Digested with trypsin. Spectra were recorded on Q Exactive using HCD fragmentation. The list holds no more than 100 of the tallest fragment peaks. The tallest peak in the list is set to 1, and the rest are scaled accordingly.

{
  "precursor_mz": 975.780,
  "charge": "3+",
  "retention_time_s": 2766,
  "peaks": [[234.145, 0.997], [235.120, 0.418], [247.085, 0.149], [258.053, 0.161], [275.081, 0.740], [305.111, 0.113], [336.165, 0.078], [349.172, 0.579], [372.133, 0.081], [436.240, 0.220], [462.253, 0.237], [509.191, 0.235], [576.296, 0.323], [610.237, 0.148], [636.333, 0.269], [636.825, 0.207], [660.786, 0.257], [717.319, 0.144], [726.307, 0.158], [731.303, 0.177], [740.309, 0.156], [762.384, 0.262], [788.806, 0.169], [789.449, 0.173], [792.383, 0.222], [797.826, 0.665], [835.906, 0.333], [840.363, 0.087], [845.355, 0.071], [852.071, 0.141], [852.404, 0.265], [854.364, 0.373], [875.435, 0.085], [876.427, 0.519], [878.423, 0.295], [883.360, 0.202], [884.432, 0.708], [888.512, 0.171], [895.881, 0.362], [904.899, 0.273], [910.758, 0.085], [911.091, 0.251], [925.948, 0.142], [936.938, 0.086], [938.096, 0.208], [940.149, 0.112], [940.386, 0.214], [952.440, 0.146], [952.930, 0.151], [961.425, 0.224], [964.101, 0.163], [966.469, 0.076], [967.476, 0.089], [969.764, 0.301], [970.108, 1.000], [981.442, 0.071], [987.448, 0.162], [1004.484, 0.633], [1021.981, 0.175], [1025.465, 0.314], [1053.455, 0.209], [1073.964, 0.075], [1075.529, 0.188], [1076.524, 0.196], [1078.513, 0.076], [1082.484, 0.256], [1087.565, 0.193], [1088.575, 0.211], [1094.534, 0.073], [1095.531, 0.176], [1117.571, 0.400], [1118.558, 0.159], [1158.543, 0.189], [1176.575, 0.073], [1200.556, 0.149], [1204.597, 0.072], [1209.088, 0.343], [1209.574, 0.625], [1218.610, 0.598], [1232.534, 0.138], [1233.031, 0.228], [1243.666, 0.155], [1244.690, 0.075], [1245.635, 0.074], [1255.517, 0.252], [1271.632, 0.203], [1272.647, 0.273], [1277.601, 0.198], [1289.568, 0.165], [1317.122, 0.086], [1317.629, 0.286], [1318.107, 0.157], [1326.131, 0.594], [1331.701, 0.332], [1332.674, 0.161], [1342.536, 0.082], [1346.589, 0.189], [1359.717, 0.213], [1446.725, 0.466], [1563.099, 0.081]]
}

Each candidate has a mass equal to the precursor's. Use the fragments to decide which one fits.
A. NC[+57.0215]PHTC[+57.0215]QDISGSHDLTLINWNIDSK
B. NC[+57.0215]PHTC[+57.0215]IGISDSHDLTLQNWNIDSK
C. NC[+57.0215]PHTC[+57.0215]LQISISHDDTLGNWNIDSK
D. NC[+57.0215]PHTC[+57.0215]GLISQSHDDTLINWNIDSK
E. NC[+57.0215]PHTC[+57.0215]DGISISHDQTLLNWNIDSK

Option B, NC[+57.0215]PHTC[+57.0215]IGISDSHDLTLQNWNIDSK. Ion matches (b and y): 19 for A, 38 for B, 21 for C, 22 for D and 27 for E.

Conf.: 99%
Ions assigned:
ion	m/z
precursor-NH3(3+)	970.108
y2	234.145
b2	275.081
y15-H2O(2+)	884.432
b14(2+)	797.826
y8	1004.484
y10	1218.610
y23(2+)	1326.131
y3	349.172
y7	876.427
y12	1446.725
internal-PH	235.120
y9	1117.571
b15(2+)	854.364
b16-H2O(2+)	895.881
y21(2+)	1209.088
y14(2+)	835.906
y11	1331.701
y5	576.296
b18(2+)	1025.465
precursor-H2O(3+)	969.764
y23-NH3(2+)	1317.629
b16(2+)	904.899
y22(3+) iso1	852.404
y6	762.384
b19(2+)	1082.484
b11	1255.517
y4	462.253
b4	509.191
b21(2+) iso1	1233.031
b17(2+)	961.425
y13(2+)	792.383
b8	940.386
b9	1053.455
b7	883.360
y22(2+)	1277.601
b23(2+)	1346.589
y20(2+)	1158.543
b13-H2O(2+)	731.303
y18(2+)	1021.981
b14-H2O(2+)	788.806
y8-NH3	987.448
b2-NH3	258.053
b13(2+)	740.309
b17-NH3(2+)	952.930
a2	247.085
y21-NH3(2+)	1200.556
b5	610.237
b17-H2O(2+)	952.440
y22(3+)	852.071
b21(2+)	1232.534
y16(2+)	936.938
y23-H2O(2+)	1317.122
b12	1342.536
b3	372.133
internal-PHT	336.165
y19(2+)	1078.513
b19-NH3(2+)	1073.964
b15-H2O(2+)	845.355